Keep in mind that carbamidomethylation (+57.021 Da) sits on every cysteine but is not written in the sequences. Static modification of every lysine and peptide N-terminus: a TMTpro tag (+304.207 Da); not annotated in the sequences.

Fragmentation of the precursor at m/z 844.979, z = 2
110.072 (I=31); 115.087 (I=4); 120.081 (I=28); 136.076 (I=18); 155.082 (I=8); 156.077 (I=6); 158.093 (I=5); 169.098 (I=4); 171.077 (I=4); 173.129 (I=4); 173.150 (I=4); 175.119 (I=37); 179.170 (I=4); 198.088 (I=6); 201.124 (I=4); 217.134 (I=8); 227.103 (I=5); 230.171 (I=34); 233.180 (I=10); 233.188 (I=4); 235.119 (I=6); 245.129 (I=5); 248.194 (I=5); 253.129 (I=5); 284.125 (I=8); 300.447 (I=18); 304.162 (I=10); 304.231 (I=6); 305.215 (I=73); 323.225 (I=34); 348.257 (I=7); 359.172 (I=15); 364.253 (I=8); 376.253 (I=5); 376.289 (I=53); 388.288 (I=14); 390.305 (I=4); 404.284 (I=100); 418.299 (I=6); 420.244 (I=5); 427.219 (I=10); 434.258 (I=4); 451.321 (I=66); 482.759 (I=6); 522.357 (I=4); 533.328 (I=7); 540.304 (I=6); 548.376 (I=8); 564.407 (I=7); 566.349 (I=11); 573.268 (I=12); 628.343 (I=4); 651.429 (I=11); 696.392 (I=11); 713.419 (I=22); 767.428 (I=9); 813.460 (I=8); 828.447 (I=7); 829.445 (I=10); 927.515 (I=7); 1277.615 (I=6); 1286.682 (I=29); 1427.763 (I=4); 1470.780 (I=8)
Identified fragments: 451.321 y1, 566.349 y2, 713.419 y3, 828.447 y4, 927.515 y5, 404.284 b1, 696.392 y3-NH3, 376.289 a1, 359.172 int PFN, 573.268 int PFNVD, 120.081 imm F, 305.215 whole tag
Peptide matches:
* VPFNVDFDK | almost certain
Modifications: only the fixed ones; Molecular formula: C67[13C]14H123N13[15N]4O21; Calculated monoisotopic mass: 1687.9431 Da; Matched intensity: 46%; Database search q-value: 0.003; Neutral mass: 1687.943 Da

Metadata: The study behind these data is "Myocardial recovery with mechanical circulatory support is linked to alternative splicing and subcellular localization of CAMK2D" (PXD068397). The sample is from Homo sapiens. Heart tissue reduced/alkylated (TCEP, chloroacetamide), SP3 Lys-C/trypsin digestion, TiO2 then Fe-NTA phosphopeptide enrichment, TMTpro labelling, high-pH reversed-phase fractionation into 12 fractions, nanoLC C18 on Q Exactive HF-X, DDA top15 HCD. enzyme=trypsin. The spectra were recorded on Q Exactive HF-X. Peaks come from MaxQuant's processed lists, in which most multiply charged fragments are given as 1+.